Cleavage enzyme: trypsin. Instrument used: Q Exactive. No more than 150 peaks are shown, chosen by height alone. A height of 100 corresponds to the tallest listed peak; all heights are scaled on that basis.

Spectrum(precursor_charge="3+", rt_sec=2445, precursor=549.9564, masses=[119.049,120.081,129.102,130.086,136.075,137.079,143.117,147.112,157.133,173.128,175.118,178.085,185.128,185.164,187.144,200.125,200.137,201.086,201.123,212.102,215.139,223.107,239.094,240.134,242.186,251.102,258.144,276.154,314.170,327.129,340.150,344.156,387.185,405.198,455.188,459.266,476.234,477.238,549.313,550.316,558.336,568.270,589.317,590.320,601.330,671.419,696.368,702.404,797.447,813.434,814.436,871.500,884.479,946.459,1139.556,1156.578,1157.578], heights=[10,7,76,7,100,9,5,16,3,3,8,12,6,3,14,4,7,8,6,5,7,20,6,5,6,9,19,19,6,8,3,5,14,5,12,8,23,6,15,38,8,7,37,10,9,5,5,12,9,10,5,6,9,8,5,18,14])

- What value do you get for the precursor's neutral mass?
  Applying (m/z − 1.00728) × 3 yields 1646.847 Da.

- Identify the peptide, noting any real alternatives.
  YSLKPNDQILAEEK (0.99)

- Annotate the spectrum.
  147.112: y1
276.154: y2
405.198: y3
476.234: y4
589.317: y5
702.404: y6
1156.578: y10
251.102: b2
946.459: b8
129.102: y1-H2O
130.086: y1-NH3
258.144: y2-H2O
387.185: y3-H2O
813.434: y7-NH3
1139.556: y10-NH3
223.107: a2
157.133: int LA-CO
173.128: int SL-CO
185.128: int LA
201.086: int AE
201.123: int SL
212.102: int PN
242.186: int LK
314.170: int LAE
327.129: int PND
455.188: int PNDQ
568.270: int PNDQI
136.075: immonium Y
137.079: immonium Y isotope
477.238: y4 isotope
590.320: y5 isotope
814.436: y7-NH3 isotope
1157.578: y10 isotope
Probable second peptide in the scan: EVEALVGQVR (2+), giving y1 175.118, y4 459.266, y5 558.336, y6 671.419, y8 871.500